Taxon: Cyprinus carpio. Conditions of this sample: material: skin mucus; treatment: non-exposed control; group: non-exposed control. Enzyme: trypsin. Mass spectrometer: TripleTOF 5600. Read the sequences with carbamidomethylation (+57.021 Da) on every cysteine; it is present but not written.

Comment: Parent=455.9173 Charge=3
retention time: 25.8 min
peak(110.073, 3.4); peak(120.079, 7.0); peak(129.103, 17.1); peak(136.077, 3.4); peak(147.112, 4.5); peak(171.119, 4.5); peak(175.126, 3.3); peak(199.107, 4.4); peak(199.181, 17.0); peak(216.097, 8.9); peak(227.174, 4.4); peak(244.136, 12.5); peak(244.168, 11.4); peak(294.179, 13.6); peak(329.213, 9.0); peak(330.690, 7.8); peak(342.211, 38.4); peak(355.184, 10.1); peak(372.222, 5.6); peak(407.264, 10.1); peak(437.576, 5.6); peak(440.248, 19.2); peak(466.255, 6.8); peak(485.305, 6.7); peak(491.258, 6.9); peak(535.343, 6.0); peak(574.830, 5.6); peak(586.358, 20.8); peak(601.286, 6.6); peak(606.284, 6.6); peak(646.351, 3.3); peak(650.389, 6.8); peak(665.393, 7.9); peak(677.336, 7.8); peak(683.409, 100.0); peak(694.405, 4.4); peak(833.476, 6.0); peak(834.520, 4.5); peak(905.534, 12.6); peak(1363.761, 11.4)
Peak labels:
imm(H): 110.07
y1-H2O: 129.10
y1: 147.11
int. TP: 199.11
y2: 244.17
y7^2+: 342.21
y6: 586.36
y7-H2O: 665.39
y7: 683.41
First choice: TTEHLTPSALAPK
Confidence: likely, 80%
Other candidates: something unlisted, unlikely, 20%
Measured neutral mass: 1364.730 Da